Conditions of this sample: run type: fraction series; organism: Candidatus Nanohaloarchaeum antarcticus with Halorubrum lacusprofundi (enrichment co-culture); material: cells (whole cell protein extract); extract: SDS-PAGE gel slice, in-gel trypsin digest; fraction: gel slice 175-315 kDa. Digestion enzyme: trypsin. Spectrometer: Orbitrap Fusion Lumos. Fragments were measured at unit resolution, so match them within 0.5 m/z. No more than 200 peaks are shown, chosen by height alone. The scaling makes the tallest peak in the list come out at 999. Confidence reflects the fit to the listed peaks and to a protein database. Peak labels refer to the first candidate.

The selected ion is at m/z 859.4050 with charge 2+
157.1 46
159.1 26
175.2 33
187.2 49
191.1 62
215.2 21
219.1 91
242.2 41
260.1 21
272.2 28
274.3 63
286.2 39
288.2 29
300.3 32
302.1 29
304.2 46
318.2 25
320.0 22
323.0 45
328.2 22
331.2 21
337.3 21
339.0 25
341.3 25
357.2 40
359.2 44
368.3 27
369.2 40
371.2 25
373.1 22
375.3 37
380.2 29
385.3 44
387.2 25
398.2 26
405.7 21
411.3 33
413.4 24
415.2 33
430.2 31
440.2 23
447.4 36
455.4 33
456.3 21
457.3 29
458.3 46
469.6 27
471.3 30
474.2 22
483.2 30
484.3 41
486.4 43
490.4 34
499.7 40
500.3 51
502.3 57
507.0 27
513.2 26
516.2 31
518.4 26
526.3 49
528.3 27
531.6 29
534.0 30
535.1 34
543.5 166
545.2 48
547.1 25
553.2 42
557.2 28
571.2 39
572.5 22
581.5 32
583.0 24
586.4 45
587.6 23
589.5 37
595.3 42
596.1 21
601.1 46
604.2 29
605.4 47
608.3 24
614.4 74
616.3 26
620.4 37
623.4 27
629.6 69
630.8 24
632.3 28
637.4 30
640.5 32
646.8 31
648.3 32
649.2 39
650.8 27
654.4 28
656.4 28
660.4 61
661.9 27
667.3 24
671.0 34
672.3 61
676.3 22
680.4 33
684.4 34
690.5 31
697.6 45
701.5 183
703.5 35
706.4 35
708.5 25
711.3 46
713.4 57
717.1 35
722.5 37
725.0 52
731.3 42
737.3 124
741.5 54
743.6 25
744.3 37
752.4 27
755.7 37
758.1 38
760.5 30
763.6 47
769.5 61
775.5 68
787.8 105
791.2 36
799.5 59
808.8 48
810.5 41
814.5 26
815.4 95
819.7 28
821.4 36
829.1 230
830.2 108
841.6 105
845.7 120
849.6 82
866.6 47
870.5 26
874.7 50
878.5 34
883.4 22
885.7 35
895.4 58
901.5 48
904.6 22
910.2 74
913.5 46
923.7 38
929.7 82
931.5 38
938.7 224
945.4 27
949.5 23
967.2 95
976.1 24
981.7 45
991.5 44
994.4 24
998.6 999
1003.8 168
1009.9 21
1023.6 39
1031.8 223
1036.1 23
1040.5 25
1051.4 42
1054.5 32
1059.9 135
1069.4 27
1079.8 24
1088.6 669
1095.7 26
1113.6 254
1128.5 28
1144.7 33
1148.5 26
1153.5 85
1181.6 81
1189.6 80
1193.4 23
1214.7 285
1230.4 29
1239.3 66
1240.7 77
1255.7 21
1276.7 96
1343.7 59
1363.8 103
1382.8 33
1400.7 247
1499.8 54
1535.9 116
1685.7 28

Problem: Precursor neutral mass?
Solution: Neutral mass: 1716.795 Da; formula: (m/z − 1.00728) × 2.

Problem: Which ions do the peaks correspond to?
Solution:
mz,ion
157.1,y1-H2O
175.2,y1
219.1,b2
288.2,y2
318.2,b3
357.2,b4-H2O
375.3,b4
526.3,y5-NH3
543.5,y5
614.4,y6
684.4,y7-NH3
701.5,y7
870.5,b9-H2O
901.5,y9
998.6,y10
1113.6,y11
1214.7,y12
1343.7,y13
1400.7,y14
1499.8,y15

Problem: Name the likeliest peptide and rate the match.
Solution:
1. SMVGETDPAESAPGTIR (99%)